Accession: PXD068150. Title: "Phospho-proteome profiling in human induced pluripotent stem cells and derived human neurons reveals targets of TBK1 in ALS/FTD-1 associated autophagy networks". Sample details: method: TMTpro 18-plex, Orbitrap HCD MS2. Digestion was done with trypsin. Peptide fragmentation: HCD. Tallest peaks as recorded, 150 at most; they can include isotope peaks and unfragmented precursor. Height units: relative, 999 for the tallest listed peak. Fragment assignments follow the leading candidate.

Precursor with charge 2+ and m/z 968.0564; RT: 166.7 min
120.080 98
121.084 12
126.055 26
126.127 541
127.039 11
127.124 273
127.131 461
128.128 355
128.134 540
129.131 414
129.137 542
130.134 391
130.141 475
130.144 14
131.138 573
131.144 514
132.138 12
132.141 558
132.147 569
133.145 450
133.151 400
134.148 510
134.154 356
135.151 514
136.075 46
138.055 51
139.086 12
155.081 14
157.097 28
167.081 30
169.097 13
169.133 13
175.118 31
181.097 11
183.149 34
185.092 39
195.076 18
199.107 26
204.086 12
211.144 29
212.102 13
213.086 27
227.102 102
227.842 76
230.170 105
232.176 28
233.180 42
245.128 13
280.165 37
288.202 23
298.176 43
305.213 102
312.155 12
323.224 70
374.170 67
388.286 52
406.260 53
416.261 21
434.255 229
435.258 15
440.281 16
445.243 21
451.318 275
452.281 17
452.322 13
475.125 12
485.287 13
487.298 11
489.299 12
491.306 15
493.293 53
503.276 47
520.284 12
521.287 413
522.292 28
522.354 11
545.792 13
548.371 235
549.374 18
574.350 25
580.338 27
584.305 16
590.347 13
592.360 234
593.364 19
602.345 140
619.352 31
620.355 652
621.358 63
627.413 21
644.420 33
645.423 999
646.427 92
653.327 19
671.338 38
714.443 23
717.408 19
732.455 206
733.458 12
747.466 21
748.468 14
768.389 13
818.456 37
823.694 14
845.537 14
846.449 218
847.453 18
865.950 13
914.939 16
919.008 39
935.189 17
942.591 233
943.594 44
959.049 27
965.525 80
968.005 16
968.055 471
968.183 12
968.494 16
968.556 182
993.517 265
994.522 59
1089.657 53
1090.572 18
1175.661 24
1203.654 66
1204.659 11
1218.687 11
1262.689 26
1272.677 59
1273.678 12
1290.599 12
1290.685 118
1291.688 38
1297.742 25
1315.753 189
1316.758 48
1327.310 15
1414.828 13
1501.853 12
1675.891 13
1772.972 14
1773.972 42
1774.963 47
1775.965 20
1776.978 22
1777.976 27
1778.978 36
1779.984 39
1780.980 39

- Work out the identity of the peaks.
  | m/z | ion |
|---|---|
| 120.080 | imm(F) |
| 121.084 | imm(F) isotope |
| 126.127 | tag reporter |
| 127.124 | tag reporter |
| 127.131 | tag reporter |
| 128.128 | tag reporter |
| 128.134 | tag reporter |
| 129.131 | tag reporter |
| 129.137 | tag reporter |
| 130.134 | tag reporter |
| 130.141 | tag reporter |
| 130.144 | tag reporter |
| 131.138 | tag reporter |
| 131.144 | tag reporter |
| 132.138 | tag reporter |
| 132.141 | tag reporter |
| 132.147 | tag reporter |
| 133.145 | tag reporter |
| 133.151 | tag reporter |
| 134.148 | tag reporter |
| 134.154 | tag reporter |
| 135.151 | tag reporter |
| 157.097 | SP-CO internal |
| 167.081 | SP-H2O internal |
| 183.149 | PL-CO internal |
| 185.092 | SP internal |
| 199.107 | PE-CO internal |
| 211.144 | PL internal |
| 227.102 | PE internal |
| 245.128 | FP internal |
| 280.165 | PLS-H2O internal |
| 298.176 | PLS internal |
| 305.213 | whole tag |
| 374.170 | PEF internal |
| 406.260 | a(1) |
| 434.255 | b(1) |
| 435.258 | b(1) isotope |
| 445.243 | FPLS internal |
| 451.318 | y(1) |
| 452.322 | y(1) isotope |
| 493.293 | a(2) |
| 503.276 | b(2)-H2O |
| 521.287 | b(2) |
| 522.292 | b(2) isotope |
| 548.371 | y(2) |
| 549.374 | y(2) isotope |
| 584.305 | PEFPL internal |
| 592.360 | a(3) |
| 593.364 | a(3) isotope |
| 602.345 | b(3)-H2O |
| 620.355 | b(3) |
| 621.358 | b(3) isotope |
| 627.413 | y(3)-H2O |
| 645.423 | y(3) |
| 646.427 | y(3) isotope |
| 671.338 | PEFPLS internal |
| 714.443 | y(4)-H2O |
| 717.408 | b(4) |
| 732.455 | y(4) |
| 733.458 | y(4) isotope |
| 818.456 | a(5) |
| 845.537 | y(5) |
| 846.449 | b(5) |
| 847.453 | b(5) isotope |
| 942.591 | y(6) |
| 943.594 | y(6) isotope |
| 959.049 | p-H2O^2 |
| 965.525 | a(6) |
| 968.055 | p^2 |
| 968.556 | p^2 isotope |
| 993.517 | b(6) |
| 994.522 | b(6) isotope |
| 1089.657 | y(7) |
| 1090.572 | b(7) |
| 1175.661 | a(8) |
| 1203.654 | b(8) |
| 1204.659 | b(8) isotope |
| 1262.689 | a(9) |
| 1272.677 | b(9)-H2O |
| 1273.678 | b(9)-H2O isotope |
| 1290.685 | b(9) |
| 1291.688 | b(9) isotope |
| 1297.742 | y(9)-H2O |
| 1315.753 | y(9) |
| 1316.758 | y(9) isotope |
| 1414.828 | y(10) |
| 1501.853 | y(11) |

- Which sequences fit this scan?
  [TMTpro]-ESVPEFPLSPPK[TMTpro] - almost certain

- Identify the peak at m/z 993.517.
  The ion b(6) accounts for m/z 993.517: the first 6 residues (ESVPEF), charge 1+.

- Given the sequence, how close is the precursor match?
  Error in ppm: -1.4 (calculated m/z 968.0578).

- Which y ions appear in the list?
  y1, y2, y3, y4, y5, y6, y7, y9, y10 and y11.